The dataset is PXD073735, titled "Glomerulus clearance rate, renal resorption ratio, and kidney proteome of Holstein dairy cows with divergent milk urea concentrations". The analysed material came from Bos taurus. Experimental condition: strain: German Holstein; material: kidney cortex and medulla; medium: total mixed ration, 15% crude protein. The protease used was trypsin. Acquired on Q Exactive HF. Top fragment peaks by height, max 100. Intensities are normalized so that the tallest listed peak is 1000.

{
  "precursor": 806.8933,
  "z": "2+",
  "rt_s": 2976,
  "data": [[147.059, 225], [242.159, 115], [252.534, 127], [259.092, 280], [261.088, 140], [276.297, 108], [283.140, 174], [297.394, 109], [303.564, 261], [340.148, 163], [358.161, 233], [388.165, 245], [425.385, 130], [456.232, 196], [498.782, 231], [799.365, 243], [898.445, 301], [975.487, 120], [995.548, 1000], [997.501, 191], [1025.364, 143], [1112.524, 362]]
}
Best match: VNC[Propionamide]IDVVDLDGSHR, 90%
Precursor error: +2.8 ppm
Explained intensity: 30%
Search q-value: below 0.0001
Taxon: Bos taurus
Precursor neutral mass: 1611.772 Da
Order not shown by the fragments: V1-C3, D8-D10, G11-R14
Peak identities:
* 388.17 = b3
* 456.23 = y4
* 799.37 = y7
* 898.45 = y8
* 997.50 = y9
* 1112.52 = y10